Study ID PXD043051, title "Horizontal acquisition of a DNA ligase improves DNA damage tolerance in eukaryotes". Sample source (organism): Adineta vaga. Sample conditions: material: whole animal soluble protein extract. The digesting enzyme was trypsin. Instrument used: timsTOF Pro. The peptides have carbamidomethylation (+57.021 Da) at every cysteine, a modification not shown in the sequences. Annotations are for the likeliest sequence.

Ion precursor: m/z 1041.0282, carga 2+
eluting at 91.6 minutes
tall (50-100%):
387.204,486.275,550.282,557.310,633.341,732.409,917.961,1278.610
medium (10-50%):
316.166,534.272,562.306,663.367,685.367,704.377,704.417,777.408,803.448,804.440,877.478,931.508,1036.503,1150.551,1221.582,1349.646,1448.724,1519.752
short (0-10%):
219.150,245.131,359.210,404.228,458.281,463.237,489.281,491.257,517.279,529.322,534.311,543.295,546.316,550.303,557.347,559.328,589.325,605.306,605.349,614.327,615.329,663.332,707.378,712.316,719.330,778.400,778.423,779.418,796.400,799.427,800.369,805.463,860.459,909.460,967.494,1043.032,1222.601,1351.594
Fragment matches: 219.150 a2, 245.131 internal-PF, 316.166 internal-PFA, 387.204 internal-PFAA, 486.275 internal-PFAAV, 534.311 a5, 550.282 y4, 557.310 internal-PFAAVA, 562.306 b5, 605.349 a6, 615.329 b6-H2O, 633.341 b6, 663.367 y5, 704.417 a7, 732.409 b7, 777.408 y6, 803.448 b8, 860.459 b9, 917.961 y17++, 931.508 b10, 967.494 y18++, 1036.503 y8, 1150.551 y9, 1221.582 y10, 1278.610 y11, 1349.646 y12, 1448.724 y13, 1519.752 y14
Candidate: FVPFAAVAGANCVNLPFMR
Confidence: almost certain, 99%
Modified residues: only the fixed ones
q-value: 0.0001
Observed mass: 2080.042 Da
Residues whose order the peaks leave open: P3-A5, C12-V13, P16-R19